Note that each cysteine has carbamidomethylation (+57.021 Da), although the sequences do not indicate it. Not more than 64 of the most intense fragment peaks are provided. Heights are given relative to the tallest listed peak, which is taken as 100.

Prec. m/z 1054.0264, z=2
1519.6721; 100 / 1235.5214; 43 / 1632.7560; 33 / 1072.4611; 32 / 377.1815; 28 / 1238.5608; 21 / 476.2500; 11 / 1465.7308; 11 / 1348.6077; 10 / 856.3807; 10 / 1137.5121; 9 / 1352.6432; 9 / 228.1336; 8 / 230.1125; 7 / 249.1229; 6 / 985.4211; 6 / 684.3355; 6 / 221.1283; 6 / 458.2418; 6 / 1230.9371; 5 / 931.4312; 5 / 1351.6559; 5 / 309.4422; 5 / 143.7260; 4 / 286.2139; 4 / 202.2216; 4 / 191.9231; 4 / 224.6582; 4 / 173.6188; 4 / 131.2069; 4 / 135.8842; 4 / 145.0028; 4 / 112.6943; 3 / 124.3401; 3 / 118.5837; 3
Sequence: QASQQVEDWGYLNALIGSK 0.60 / something unlisted 0.40
Precursor neutral mass: 2106.038 Da
Matched peaks: 1072.4611: b9, 1465.7308: y13, 1519.6721: b13

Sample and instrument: The protease used was trypsin. Spectrometer: Orbitrap Fusion Lumos. These are deconvoluted peaks, so an ion of higher charge, the precursor included, can appear at its 1+ m/z.